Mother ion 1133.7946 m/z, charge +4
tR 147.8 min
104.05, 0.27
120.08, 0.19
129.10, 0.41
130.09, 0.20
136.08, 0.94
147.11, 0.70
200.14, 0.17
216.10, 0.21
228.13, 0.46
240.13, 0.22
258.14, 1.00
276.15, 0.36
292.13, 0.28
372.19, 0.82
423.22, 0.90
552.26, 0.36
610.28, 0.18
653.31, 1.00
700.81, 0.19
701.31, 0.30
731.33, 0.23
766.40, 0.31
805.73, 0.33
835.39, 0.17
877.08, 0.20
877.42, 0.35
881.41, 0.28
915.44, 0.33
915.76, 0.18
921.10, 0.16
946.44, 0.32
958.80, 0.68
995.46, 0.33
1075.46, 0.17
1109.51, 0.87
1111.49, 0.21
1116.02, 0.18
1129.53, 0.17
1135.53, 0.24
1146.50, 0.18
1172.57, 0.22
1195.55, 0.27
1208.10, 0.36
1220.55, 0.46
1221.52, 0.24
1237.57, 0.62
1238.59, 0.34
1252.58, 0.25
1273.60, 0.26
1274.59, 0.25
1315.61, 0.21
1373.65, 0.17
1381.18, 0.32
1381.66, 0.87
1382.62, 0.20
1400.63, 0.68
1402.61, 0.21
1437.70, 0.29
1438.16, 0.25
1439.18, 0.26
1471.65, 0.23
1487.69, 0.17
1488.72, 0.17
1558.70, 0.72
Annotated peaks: 258.14 = b3 | 653.31 = y5 | 136.08 = immonium Y | 423.22 = y3 | 1109.51 = y9 | 372.19 = b4 | 1558.70 = y13 | 147.11 = y1 | 1400.63 = y11 | 958.80 = b26^3+ | 1237.57 = y10 | 228.13 = int. IN | 1220.55 = y10-17 | 129.10 = y1-18 | 276.15 = y2 | 1208.10 = b22^2+ | 552.26 = y4 | 877.42 = y15-17^2+ | 1238.59 = y32^3+ | 995.46 = y8 | 805.73 = b22^3+ | 946.44 = b9 | 1381.18 = b25^2+ | 766.40 = y6 | 701.31 = y11^2+ M+1 | 1437.70 = b26^2+ | 881.41 = y7 | 292.13 = int. YQ | 104.05 = immonium M | 1273.60 = b23^2+ | 1274.59 = b12 | 1471.65 = y12 | 731.33 = b7 | 240.13 = b3-18 | 1172.57 = b21^2+ | 216.10 = int. SQ | 1315.61 = b24-17^2+ | 1382.62 = y11-18 | 130.09 = y1-17 | 700.81 = y11^2+ | 120.08 = immonium F | 1146.50 = b11 | 1116.02 = b20^2+ | 610.28 = y10-18^2+ | 1075.46 = b10 | 200.14 = int. AK | 921.10 = b25^3+
Candidate sequences:
1. SGINPFDSQEAKPYKNDPEILAMTNLVSAYQNNDITEFEK selected as M+1 - 0.75
2. SGINPFDSQEAKPYKNDPEILAMTN[Deamidated]LVSAYQNNDITEFEK - 0.15
Protein's organism: Homo sapiens

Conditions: This sample is of Homo sapiens origin. Conditions of this sample: strain: primary erythroid progenitor (CFU-E) cells; material: whole cell lysate; clinical group: healthy donor; treatment: unstimulated, growth factor deprived; method: label-free LC-MS/MS, Q Exactive. The digesting enzyme was trypsin. Fragmentation method: HCD.